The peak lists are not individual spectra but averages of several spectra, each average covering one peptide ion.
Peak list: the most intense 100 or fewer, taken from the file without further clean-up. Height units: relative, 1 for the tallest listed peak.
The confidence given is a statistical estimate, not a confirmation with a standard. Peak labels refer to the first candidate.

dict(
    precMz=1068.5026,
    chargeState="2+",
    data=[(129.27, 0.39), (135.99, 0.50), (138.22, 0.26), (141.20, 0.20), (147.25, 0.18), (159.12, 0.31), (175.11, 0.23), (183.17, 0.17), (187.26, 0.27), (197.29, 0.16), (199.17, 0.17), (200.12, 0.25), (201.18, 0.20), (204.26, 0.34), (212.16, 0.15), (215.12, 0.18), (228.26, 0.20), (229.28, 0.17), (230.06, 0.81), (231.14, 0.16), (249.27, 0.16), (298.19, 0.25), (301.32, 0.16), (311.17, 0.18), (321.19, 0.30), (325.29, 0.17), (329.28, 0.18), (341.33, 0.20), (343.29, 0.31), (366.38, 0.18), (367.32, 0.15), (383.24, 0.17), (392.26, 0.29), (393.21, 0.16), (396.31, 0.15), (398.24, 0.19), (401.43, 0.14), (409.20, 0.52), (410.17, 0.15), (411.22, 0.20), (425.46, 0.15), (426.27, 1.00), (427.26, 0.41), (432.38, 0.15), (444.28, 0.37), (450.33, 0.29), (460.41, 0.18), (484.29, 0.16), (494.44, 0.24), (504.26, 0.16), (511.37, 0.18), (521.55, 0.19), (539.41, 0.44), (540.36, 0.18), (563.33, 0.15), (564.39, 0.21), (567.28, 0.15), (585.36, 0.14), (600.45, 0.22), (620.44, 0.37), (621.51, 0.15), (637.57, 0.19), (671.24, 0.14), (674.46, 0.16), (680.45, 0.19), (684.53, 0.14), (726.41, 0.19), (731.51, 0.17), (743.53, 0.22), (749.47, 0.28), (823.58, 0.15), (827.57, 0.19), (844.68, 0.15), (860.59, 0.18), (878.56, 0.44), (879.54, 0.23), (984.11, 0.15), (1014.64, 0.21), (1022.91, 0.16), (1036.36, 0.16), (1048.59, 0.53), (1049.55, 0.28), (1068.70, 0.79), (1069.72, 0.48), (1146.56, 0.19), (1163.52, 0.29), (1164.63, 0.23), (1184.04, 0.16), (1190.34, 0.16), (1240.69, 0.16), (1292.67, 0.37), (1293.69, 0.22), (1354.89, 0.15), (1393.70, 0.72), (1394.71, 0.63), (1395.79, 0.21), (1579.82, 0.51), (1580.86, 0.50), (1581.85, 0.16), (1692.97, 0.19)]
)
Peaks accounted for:
147.25 y1 +K
321.19 y3 +SS
450.33 y4 +E
563.33 y5 +L
620.44 y6 +G
749.47 y7 +E
878.56 y8 +E
1048.59 y10 +GI
1163.52 y11 +D
1292.67 y12 +E
1393.70 y13 +T
1579.82 y14 +W
1692.97 y15 +L
230.06 b2 +DN
343.29 b3 +L
444.28 b4 +T
743.53 b6 +LW
129.27 y1-H2O
1146.56 y11-NH3
212.16 b2-H2O
325.29 b3-H2O
426.27 b4-H2O
539.41 b5-H2O
726.41 b6-NH3
1240.69 b11-H2O
159.12 imm W
621.51 y6 M+1
879.54 y8 M+1
1049.55 y10 M+1
1164.63 y11 M+1
1293.69 y12 M+1
1394.71 y13 M+1
1580.86 y14 M+1
Ranking:
1) DNLTLWTEDGIEEGLESSK (firm)
Mods: none
Calculated monoisotopic mass: 2134.9906 Da
Explained intensity: 45%
Bonds covered: 15 of 18

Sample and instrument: This sample is of Zea mays origin. The technique used to fragment the peptides was HCD. Fragment tolerance: 0.5 m/z.